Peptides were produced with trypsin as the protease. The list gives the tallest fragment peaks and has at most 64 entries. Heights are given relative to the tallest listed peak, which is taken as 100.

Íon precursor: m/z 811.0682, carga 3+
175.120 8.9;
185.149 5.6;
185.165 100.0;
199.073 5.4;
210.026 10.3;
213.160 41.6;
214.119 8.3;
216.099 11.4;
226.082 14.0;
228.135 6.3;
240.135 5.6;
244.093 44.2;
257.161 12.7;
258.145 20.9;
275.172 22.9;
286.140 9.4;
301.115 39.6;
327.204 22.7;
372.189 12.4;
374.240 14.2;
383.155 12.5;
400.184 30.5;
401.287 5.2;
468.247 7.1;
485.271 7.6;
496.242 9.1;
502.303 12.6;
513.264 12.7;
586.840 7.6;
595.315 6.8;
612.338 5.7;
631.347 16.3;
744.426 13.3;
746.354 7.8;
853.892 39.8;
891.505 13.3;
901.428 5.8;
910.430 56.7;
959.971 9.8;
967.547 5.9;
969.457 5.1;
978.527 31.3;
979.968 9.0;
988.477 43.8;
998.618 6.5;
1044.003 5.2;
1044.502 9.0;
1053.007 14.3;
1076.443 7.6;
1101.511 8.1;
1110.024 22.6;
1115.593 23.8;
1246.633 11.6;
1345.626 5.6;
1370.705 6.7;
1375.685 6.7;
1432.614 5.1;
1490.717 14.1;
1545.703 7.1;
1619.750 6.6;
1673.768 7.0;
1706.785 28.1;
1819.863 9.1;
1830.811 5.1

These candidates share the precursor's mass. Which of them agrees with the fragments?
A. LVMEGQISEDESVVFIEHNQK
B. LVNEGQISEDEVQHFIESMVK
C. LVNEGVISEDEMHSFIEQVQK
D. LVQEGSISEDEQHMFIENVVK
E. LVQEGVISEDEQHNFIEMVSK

C fits best.

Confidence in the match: 0.99
Fragment matches:
185.165: a2
910.430: y15^2
244.093: NE internal
988.477: y17^2
213.160: b2
853.892: y14^2
301.115: NEG internal
978.527: y8
400.184: VNEG internal
1706.785: y14
1115.593: y9
275.172: y2
327.204: b3
1110.024: y19^2
258.145: y2-NH3
631.347: y5
1053.007: y18^2
374.240: y3
1490.717: y12
226.082: NE-H2O internal
891.505: y7
744.426: y6
513.264: b5
257.161: y2-H2O
502.303: y4
1246.633: y10
216.099: NE-CO internal
959.971: y16^2
286.140: EGV internal
496.242: b5-NH3
1819.863: y15
979.968: y17-NH3^2
1044.502: y18-NH3^2
214.119: VN internal
1101.511: y19-NH3^2
485.271: y4-NH3
595.315: b6-NH3
1375.685: y11
1619.750: y13
228.135: QV internal
901.428: y15-H2O^2
612.338: b6
1044.003: y18-H2O^2